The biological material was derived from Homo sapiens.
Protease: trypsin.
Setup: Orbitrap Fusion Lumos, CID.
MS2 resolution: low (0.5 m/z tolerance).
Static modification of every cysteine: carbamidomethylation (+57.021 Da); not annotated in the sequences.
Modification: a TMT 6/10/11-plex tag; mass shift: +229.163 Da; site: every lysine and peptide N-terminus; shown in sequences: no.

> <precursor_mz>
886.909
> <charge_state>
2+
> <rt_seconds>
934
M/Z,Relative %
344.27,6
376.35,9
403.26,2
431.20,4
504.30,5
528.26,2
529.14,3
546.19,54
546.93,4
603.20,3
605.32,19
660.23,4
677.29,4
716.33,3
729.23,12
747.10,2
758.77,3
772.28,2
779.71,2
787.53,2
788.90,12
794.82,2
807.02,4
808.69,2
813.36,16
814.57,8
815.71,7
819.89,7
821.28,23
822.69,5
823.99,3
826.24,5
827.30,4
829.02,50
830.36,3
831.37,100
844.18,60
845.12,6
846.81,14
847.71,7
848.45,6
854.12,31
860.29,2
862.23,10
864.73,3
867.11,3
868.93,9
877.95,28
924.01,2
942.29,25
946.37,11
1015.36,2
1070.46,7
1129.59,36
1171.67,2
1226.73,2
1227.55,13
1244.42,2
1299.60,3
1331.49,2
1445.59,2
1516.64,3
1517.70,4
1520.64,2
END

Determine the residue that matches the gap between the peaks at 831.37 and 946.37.
Gap 115.00: aspartate (D), residue mass 115.03.

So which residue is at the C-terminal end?
It is lysine (K).

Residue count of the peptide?
Its length is 12 residues.

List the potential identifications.
1) NSDGGS[Phospho]DPETQK | high

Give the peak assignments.
344.27 (b1); 376.35 (y1); 403.26 (a2); 431.20 (b2); 504.30 (y2); 528.26 (b3-H2O); 529.14 (b3-NH3); 546.19 (b3); 603.20 (b4); 605.32 (y3); 660.23 (b5); 716.33 (y4-H2O); 729.23 (b6-H3PO4); 813.36 (y5-H2O); 831.37 (y5); 844.18 (b7-H3PO4); 845.12 (b7-H3PO4 13C); 877.95 (precursor-H2O 2+); 942.29 (b7); 946.37 (y6); 1015.36 (y7-H3PO4); 1070.46 (b9-H3PO4); 1129.59 (y9-H3PO4); 1171.67 (b10-H3PO4); 1227.55 (y9); 1244.42 (y10-H3PO4); 1299.60 (b11-H3PO4); 1331.49 (y11-H3PO4)

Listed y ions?
y1, y2, y3, y5, y6 and y9.

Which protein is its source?
WW domain-binding protein 4 (WBP4, O75554), residues 257 to 268.